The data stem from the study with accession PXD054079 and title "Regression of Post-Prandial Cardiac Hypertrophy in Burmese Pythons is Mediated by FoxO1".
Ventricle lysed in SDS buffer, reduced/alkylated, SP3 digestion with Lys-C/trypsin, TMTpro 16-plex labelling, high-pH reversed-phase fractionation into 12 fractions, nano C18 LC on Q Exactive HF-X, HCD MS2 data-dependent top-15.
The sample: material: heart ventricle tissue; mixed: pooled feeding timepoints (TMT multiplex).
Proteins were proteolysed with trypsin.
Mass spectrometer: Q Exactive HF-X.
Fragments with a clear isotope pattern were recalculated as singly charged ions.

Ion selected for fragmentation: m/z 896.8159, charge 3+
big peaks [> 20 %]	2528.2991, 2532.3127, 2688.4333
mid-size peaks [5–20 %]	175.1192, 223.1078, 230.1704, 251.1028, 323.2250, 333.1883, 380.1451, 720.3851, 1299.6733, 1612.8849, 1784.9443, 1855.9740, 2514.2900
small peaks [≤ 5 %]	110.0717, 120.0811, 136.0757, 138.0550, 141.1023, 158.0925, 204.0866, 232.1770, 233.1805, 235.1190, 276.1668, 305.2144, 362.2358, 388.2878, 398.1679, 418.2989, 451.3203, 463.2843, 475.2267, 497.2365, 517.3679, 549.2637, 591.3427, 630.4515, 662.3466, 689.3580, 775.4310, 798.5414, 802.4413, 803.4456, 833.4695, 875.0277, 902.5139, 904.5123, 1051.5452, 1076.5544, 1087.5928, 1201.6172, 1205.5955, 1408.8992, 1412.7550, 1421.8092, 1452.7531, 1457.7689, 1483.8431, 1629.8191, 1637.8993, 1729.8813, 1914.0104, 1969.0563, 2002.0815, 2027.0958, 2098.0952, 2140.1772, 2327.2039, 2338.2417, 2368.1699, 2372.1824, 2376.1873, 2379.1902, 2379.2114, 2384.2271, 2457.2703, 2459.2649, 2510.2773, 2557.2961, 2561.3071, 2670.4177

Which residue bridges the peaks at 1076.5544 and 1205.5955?
They sit 129.0411 apart, and that matches glutamate (E) (residue mass 129.0426).

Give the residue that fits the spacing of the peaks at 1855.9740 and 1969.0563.
Observed 113.0823, residue mass 113.0841, matched to leucine or isoleucine (L/I).

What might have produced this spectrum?
(tmtpro)-GTQEIAGDEK(tmtpro)FEIISEGTR [99%]

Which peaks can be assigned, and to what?
120.0811 imm(F) | 158.0925 y1-NH3 | 175.1192 y1 | 223.1078 y4-NH3++ | 276.1668 y2 | 305.2144 whole tag | 333.1883 y3 | 362.2358 b1 | 463.2843 b2 | 549.2637 y5 | 591.3427 b3 | 662.3466 y6 | 720.3851 b4 | 775.4310 y7 | 833.4695 b5 | 904.5123 b6 | 1051.5452 y9 | 1076.5544 b8 | 1205.5955 b9 | 1483.8431 y10 | 1612.8849 y11 | 1637.8993 b10 | 1855.9740 y14 | 1914.0104 b12 | 1969.0563 y15 | 2027.0958 b13 | 2098.0952 y16 | 2140.1772 b14 | 2327.2039 y18 | 2338.2417 b16-H2O | 2688.4333 parent

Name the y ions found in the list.
y1, y2, y3, y5, y6, y7, y9, y10, y11, y14, y15, y16 and y18.

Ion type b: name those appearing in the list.
b1, b2, b3, b4, b5, b6, b8, b9, b10, b12, b13 and b14.